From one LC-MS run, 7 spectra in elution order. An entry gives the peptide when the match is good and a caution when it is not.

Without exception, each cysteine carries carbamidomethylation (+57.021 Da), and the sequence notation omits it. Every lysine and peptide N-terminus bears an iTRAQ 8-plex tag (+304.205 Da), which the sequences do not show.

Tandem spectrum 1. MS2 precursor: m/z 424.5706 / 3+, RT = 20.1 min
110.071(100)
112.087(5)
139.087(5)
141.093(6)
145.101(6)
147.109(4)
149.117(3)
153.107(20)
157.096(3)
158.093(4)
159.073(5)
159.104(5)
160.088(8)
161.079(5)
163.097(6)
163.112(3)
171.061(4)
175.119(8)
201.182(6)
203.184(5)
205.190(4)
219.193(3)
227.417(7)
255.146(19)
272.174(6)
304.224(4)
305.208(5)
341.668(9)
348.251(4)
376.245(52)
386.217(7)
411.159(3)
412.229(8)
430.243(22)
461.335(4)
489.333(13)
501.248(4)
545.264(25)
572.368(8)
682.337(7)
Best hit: no peptide assigned

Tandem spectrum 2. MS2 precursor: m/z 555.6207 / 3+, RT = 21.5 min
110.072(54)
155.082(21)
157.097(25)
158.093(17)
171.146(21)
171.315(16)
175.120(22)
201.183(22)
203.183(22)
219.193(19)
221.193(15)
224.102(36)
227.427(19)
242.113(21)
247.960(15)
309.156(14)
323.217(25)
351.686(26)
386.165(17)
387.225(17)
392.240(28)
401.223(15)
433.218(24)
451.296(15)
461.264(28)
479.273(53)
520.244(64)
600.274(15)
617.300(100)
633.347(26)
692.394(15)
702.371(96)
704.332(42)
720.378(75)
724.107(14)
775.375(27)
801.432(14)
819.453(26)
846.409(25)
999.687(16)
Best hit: SSPGSVAASPSGGSGR
Assignment confidence: confident
Close rivals: nothing close
Explained peaks: 617.30 y7; 702.37 b5-18; 720.38 b5; 520.24 y6; 479.27 b2; 704.33 y8; 224.10 internal-SPG-18; 461.26 b2-18; 392.24 b1; 775.38 y9; 819.45 b6; 633.35 b4; 846.41 y10; 433.22 y5; 175.12 y1; 242.11 internal-SPG; 155.08 internal-PG; 158.09 y1-17; 386.17 internal-PSGGS; 600.27 y7-17; 309.16 y7^2+; 801.43 b6-18

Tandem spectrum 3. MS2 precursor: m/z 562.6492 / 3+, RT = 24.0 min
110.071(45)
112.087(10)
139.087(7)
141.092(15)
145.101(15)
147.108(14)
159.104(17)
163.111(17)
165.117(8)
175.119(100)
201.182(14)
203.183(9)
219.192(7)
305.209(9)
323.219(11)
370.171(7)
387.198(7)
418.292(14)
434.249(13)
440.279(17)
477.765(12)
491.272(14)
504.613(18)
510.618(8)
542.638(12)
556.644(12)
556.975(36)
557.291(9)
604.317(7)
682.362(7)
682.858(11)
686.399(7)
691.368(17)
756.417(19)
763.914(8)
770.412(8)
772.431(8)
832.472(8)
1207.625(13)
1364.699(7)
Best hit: IREEHLGAGFPR
Assignment confidence: tentative
Close rivals: nothing close
Explained peaks: 175.12 y1; 110.07 H immonium; 556.98 precursor-17^3+; 756.42 b11^2+; 418.29 b1; 556.64 precursor-18^3+; 112.09 R-17 immonium; 305.21 cleaved tag; 832.47 b4; 604.32 y6

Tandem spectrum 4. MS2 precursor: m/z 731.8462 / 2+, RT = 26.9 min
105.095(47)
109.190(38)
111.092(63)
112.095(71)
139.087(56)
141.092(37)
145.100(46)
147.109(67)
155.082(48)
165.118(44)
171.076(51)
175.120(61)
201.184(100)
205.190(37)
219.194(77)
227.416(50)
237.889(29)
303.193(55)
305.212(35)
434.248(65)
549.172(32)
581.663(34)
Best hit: no confident match

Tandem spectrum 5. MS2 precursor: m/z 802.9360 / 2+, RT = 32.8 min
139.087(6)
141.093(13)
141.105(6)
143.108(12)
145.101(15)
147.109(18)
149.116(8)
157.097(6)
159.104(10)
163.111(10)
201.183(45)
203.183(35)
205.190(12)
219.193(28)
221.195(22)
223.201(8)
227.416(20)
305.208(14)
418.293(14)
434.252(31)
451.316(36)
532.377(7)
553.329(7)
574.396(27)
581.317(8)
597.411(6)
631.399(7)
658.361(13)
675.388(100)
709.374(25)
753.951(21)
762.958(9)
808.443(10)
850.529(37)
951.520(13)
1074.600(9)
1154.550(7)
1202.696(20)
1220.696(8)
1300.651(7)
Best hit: EFQVCADK
Assignment confidence: leaning
Close rivals: nothing close
Explained peaks: 451.32 y1; 434.25 b1; 709.37 b3; 305.21 cleaved tag; 808.44 b4; 581.32 b2; 553.33 a2; 1154.55 b7

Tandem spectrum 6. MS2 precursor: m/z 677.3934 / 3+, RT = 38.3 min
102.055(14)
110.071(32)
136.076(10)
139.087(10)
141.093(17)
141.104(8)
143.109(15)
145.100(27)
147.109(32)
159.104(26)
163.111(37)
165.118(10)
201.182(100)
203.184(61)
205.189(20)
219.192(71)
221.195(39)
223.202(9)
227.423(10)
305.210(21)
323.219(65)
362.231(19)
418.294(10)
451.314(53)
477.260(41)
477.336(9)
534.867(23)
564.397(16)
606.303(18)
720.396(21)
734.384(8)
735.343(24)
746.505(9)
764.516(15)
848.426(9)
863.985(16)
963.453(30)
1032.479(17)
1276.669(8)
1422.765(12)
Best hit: no peptide assigned

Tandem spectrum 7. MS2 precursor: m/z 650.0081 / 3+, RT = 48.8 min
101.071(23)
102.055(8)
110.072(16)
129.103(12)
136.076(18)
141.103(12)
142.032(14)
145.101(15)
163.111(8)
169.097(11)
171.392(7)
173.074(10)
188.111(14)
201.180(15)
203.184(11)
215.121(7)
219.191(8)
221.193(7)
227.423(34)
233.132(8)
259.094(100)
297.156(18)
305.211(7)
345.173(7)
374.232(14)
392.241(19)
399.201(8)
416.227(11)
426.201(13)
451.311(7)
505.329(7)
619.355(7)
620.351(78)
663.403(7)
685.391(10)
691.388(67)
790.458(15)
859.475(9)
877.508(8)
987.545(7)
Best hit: no confident match

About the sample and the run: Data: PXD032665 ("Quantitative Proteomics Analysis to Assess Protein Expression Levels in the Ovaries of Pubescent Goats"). The biological source of the sample is Capra hircus. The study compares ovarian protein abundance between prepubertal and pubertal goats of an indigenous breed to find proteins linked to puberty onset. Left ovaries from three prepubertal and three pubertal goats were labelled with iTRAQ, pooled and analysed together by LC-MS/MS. Experimental condition: strain: Anhui white goat; material: ovary; itraq mix: prepubertal and pubertal ovaries. Digestion of the proteins employed trypsin. Analysis was carried out on Q Exactive HF.